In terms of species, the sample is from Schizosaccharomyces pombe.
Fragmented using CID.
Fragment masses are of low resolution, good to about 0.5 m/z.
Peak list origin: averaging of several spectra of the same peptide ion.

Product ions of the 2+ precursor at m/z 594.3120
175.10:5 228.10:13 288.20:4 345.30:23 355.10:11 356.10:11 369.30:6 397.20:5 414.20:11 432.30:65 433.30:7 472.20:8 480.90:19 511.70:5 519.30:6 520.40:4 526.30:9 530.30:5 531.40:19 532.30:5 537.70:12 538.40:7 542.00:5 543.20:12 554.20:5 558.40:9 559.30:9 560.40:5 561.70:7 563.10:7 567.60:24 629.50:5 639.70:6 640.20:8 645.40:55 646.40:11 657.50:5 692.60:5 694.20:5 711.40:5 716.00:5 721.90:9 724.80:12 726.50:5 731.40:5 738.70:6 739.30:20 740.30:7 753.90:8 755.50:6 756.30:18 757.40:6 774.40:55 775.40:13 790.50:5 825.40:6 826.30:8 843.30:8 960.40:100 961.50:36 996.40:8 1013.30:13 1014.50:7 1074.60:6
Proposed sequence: INWENVSGIR - almost certain, 99%
PTMs: none; Intensity explained: 71%; Cleavages seen: 9 of 9; From protein: F-actin-capping protein subunit alpha (acp1, Q10434); Stretches of unproven order: none
Interpreted peaks:
y8	960.40
y4	432.30
y7	774.40
y6	645.40
y8 M+1	961.50
y3	345.30
b6-17	739.30
y5	531.40
y8^2	480.90
b6	756.30
y7 M+1	775.40
b9	1013.30
b2	228.10
b4	543.20
y9^2	537.70
b3	414.20
y6 M+1	646.40
b4-17	526.30
b7-17	826.30
b5-17	640.20
b7	843.30
b9-17	996.40
y4 M+1	433.30
b6-17 M+1	740.30
b7-18	825.40
y9	1074.60
y5 M+1	532.30
b3-17	397.20
y1	175.10
y2	288.20